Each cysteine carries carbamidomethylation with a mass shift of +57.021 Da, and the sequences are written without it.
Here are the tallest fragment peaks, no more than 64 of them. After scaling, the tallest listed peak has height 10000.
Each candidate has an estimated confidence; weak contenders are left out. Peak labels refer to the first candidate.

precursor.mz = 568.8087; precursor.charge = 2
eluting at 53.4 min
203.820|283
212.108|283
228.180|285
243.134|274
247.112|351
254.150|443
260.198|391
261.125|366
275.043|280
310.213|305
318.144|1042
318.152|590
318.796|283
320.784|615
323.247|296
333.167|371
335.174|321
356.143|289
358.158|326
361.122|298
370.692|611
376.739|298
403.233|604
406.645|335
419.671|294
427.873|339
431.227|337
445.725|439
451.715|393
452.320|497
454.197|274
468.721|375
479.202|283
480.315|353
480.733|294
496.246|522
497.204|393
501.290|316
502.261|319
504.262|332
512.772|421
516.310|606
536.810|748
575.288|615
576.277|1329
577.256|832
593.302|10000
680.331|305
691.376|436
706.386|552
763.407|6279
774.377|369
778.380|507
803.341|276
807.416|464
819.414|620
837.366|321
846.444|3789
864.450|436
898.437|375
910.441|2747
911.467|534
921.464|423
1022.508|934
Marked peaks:
y4+	496.246
y5+ +P	593.302
y6+ +L	706.386
y7+ +G	763.407
y8+ +M[+15.9949]	910.441
b4+	431.227
y5-H2O+	575.288
y5-NH3+	576.277
y8-CH4SO+	846.444
b3-CH4SO+	310.213
b5-CH4SO+	480.315
a4+	403.233
precursor-CH4SO++	536.810
internal-LM[+15.9949]	261.125
Leading candidate: LLM[+15.9949]GLPTYGR
Reliability: high, 99%
Could also be: none
Modified residues: oxidation on M3 | Calculated monoisotopic mass: 1135.6060 Da | Intensity explained: 58% | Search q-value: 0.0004 | From protein: Oviduct-specific glycoprotein (OVGP1, Q28042) | Residues: 253-262 | Taxon: Bos taurus | Residues whose order the peaks leave open: T7-R10

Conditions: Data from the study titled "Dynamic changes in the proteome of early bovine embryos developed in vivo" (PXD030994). The origin of the sample is Bos taurus. Protease used: trypsin. Spectrometer: timsTOF Pro.